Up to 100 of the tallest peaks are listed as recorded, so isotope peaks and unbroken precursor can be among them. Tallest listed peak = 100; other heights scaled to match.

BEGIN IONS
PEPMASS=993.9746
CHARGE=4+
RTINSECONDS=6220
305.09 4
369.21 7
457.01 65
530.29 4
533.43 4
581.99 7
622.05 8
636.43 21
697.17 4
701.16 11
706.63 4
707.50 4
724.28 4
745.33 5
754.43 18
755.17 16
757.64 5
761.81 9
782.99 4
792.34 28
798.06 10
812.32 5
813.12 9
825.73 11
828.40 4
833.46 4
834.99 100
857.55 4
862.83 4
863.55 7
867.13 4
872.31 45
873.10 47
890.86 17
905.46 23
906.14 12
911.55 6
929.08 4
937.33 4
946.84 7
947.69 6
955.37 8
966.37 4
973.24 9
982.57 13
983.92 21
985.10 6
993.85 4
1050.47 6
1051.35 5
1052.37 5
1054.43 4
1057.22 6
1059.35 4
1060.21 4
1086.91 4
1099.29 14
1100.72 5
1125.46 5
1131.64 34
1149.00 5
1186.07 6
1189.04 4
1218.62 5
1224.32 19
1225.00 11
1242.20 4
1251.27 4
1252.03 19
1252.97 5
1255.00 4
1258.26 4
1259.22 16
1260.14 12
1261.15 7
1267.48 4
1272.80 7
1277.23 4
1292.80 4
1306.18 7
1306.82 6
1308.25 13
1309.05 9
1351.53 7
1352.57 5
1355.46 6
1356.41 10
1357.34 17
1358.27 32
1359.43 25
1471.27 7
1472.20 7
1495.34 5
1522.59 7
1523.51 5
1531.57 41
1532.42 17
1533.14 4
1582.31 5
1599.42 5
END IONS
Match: [TMT6plex]-LK[TMT6plex]PDFPDAYC[Carbamidomethyl]NLAHC[Carbamidomethyl]LQIVC[Carbamidomethyl]DWTDYDER (0.99)
Modifications: a TMT 6/10/11-plex tag on the N-terminus, a TMT 6/10/11-plex tag on K2, carbamidomethylation on C10, carbamidomethylation on C15 and carbamidomethylation on C20
Backbone bonds with an ion: 14 of 27
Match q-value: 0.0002
Source protein: UDP-N-acetylglucosamine--peptide N-acetylglucosaminyltransferase 110 kDa subunit (Ogt, Q8CGY8)
Residues: 458-485
Neutral mass: 3971.869 Da
Residues whose order the peaks leave open: L1-D4, F5-D7, A8-N11, L12-A13, D21-W22, Y25-R28
Labelled peaks:
mz,ion
457.01,b4²⁺
581.99,y4
636.43,b7²⁺
697.17,y5
701.16,b14³⁺
754.43,b15³⁺
798.06,y6
834.99,b17³⁺
872.31,b18³⁺
890.86,b11²⁺
905.46,b19³⁺
982.57,b13²⁺
1099.29,y8
1252.03,b17²⁺
1259.22,y9
1260.14,y9 M+1
1308.25,b18²⁺
1351.53,y21²⁺
1357.34,b19²⁺
1358.27,y10
1359.43,y10 M+1
1471.27,y11
1472.20,y11 M+1
1531.57,y24²⁺
1599.42,y12

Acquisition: The sample was taken from Mus musculus. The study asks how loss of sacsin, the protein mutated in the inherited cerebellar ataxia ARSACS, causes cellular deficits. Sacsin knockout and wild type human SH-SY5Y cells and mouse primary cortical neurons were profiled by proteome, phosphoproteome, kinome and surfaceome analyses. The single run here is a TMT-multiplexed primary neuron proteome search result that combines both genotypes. Digestion enzyme: trypsin. Ion dissociation was performed by CID. Fragment masses are of low resolution, good to about 0.5 m/z.